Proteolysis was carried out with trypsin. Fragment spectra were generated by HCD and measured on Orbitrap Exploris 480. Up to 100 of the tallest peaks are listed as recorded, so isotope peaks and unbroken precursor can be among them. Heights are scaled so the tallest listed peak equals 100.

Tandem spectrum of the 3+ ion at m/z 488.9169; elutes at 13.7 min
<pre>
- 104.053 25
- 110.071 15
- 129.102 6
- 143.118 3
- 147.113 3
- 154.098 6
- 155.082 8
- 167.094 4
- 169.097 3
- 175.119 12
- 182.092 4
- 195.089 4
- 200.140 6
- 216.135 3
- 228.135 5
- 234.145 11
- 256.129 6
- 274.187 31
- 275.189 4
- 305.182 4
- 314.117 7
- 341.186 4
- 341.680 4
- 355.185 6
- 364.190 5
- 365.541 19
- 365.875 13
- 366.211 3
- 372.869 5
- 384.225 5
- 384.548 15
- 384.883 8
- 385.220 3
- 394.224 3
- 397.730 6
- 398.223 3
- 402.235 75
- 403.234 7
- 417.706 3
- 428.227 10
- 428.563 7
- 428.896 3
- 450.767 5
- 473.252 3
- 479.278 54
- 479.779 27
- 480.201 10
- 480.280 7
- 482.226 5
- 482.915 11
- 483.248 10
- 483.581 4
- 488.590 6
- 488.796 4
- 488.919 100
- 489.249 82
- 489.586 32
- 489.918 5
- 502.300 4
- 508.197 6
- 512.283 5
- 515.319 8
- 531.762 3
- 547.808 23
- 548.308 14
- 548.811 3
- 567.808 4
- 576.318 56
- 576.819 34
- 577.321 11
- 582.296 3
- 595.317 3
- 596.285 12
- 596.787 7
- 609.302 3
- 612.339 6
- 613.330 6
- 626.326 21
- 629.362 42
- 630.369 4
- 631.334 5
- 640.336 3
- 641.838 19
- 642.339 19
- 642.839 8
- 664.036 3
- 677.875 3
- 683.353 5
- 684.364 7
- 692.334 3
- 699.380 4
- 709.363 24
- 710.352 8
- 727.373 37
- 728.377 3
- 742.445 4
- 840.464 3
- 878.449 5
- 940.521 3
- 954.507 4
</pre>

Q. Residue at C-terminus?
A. Arginine, symbol R.

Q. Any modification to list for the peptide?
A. Yes (cyclisation to pyroglutamate on the N-terminus).

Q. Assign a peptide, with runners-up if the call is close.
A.
1. (-17.03)-QAMGHGLREVEVR (99%)

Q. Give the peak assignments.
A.
104.053	imm M
110.071	imm H
155.082	a2
167.094	internal GH-28
175.119	y1
195.089	internal GH
274.187	y2
275.189	y2 isotope
314.117	b3
384.548	y10^3
384.883	y10^3 isotope
385.220	y3-18
394.224	y6^2
417.706	b8^2
428.227	y11^3
428.563	y11^3 isotope
428.896	y11^3 2nd isotope
450.767	y7^2
479.278	y8^2
479.779	y8^2 isotope
480.201	a5
480.280	y8^2 2nd isotope
482.226	b9^2
482.915	p-18^3
483.248	p-18^3 isotope
483.581	p-18^3 2nd isotope
488.919	p^3
502.300	y4
508.197	b5
531.762	b10^2
547.808	y9^2
548.308	y9^2 isotope
548.811	y9^2 2nd isotope
567.808	y10-17^2
576.318	y10^2
576.819	y10^2 isotope
577.321	y10^2 2nd isotope
596.285	b11^2
596.787	b11^2 isotope
613.330	y5-18
641.838	y11^2
642.339	y11^2 isotope
642.839	y11^2 2nd isotope
940.521	y8-17